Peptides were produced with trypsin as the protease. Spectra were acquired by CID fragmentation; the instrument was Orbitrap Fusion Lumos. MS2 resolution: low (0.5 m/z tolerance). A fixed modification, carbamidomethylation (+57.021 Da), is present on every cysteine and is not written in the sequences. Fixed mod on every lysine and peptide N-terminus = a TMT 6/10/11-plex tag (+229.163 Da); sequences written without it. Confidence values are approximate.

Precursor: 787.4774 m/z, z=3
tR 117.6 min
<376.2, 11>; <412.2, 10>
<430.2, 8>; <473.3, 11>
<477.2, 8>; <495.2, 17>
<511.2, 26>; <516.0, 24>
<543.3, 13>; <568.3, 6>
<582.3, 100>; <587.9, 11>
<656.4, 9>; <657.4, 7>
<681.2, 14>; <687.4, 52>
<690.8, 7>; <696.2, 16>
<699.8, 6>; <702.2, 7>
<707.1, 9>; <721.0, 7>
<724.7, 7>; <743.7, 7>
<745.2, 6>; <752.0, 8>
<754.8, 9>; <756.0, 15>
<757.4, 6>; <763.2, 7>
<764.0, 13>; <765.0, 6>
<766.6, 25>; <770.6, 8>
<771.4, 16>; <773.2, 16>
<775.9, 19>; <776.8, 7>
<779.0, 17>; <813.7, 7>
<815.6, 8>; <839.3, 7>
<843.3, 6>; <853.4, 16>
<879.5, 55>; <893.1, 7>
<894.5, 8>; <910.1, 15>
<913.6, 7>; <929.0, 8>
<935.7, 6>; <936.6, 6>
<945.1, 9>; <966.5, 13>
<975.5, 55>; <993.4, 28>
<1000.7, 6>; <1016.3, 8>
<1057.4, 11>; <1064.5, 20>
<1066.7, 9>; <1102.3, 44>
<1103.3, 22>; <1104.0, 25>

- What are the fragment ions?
  993.4 = b14 2+, 516.0 = y5 2+, 853.4 = y11 2+, 681.2 = y8 2+, 966.5 = y13 2+, 543.3 = b3, 376.2 = y1, 587.9 = y7 2+, 656.4 = b4, 477.2 = y2, 430.2 = b2, 724.7 = y9 2+, 893.1 = b12 2+, 913.6 = b6, 1000.7 = b7

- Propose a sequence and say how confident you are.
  {"TVIIEQSWGSPKVTK": "99%"}

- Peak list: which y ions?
  y1, y2, y5, y7, y8, y9, y11 and y13.

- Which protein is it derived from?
  60 kDa heat shock protein, mitochondrial (HSPD1, P10809), residues 61 to 75.

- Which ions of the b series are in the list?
  b2, b3, b4, b6, b7, b12 and b14.

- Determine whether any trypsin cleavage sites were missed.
  1, namely after K12.